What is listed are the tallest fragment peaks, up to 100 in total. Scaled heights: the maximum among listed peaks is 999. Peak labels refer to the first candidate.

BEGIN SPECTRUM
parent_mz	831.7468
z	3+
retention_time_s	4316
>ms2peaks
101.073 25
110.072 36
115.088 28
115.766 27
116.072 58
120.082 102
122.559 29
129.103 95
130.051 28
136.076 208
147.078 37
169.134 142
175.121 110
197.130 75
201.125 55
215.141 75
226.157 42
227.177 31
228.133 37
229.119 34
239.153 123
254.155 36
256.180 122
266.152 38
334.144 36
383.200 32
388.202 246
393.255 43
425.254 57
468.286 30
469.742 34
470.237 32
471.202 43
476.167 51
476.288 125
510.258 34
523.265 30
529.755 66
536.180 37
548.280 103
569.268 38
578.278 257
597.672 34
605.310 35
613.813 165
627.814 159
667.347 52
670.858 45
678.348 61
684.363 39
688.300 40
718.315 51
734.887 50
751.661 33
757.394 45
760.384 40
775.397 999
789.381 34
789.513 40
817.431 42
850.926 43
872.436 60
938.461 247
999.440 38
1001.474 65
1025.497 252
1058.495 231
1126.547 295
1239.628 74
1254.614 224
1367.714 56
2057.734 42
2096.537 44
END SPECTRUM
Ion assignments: 175.12 y(1) +R | 476.29 y(4) +STI | 678.35 y(6) +SD | 775.40 y(7) +P | 388.20 y(7) 2+ | 938.46 y(8) +Y | 469.74 y(8) 2+ | 1025.50 y(9) +S | 1126.55 y(10) +T | 1239.63 y(11) +I | 256.18 b(2) +VR | 757.39 b(6) | 872.44 b(7) +D | 1001.47 b(8) +E | 1058.50 b(9) +G | 529.76 b(9) 2+ | 578.28 b(10) 2+ +P | 1254.61 b(11) +V | 627.81 b(11) 2+ | 1367.71 b(12) +I | 684.36 b(12) 2+ | 734.89 b(13) 2+ +T | 239.15 b(2)-NH3 | 569.27 b(10)-H2O 2+ | 850.93 b(15)-H2O 2+ | 169.13 int(PV-CO) | 197.13 int(PV) | 215.14 int(IT) | 101.07 imm. Q | 120.08 imm. F | 136.08 imm. Y
Candidate sequences: {"VRPQFEDEGPVITSYPSDSTIR": "99%"}
Modifications: none | Molecular formula: C109H169N29O38 | Monoisotopic mass: 2492.2183 Da | Measured neutral mass: 2492.219 Da

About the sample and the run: Species of origin: Marchantia polymorpha. Proteolysis: trypsin. Instrument and fragmentation method: Q Exactive, HCD.